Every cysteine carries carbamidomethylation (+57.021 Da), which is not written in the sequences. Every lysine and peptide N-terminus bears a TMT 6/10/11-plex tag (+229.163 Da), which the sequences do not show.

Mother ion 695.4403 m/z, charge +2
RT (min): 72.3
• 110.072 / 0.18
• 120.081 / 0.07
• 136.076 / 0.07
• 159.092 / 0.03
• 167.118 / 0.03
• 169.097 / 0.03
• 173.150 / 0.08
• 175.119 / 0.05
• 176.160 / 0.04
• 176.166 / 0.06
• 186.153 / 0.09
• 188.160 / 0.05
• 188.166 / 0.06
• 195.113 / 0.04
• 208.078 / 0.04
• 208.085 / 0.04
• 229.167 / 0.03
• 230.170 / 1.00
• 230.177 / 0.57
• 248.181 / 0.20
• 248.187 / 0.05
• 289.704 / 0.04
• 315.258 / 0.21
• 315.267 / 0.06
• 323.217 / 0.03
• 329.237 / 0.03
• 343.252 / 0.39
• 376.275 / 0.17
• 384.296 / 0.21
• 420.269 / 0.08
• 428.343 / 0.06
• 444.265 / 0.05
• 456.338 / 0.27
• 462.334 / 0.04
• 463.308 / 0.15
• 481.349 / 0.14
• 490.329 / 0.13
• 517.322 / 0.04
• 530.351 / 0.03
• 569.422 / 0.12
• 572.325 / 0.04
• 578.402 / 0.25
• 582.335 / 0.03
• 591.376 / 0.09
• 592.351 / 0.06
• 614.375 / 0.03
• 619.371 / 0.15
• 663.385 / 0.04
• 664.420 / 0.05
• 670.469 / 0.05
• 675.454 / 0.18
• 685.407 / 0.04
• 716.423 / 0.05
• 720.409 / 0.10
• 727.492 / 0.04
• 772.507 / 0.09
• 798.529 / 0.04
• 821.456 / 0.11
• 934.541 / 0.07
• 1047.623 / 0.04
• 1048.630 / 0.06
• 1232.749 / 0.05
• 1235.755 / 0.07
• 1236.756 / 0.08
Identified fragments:
- 376.275: y1
- 463.308: y2
- 592.351: y3
- 663.385: y4
- 720.409: y5
- 821.456: y6
- 934.541: y7
- 1047.623: y8
- 343.252: b1
- 456.338: b2
- 569.422: b3
- 670.469: b4
- 727.492: b5
- 798.529: b6
- 315.258: a1
- 428.343: a2
- 230.170: cleaved tag
Peptide: LILTGAESK
Confidence: 99%
Alternative assignments: none close
Modifications: only the fixed ones
Theoretical neutral mass: 1388.8645 Da
Precursor mass error: +1.1 ppm
Share of listed intensity explained: 43%
Source protein: Anaphase-promoting complex subunit 5 (ANAPC5, Q9UJX4)
Residues: 281-289
Residues the ladder does not order: none

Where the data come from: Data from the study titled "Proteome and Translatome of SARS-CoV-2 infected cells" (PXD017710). Taxonomy: Homo sapiens. Enzyme used for proteolysis: trypsin. MS2 spectra: HCD, acquired on Q Exactive HF.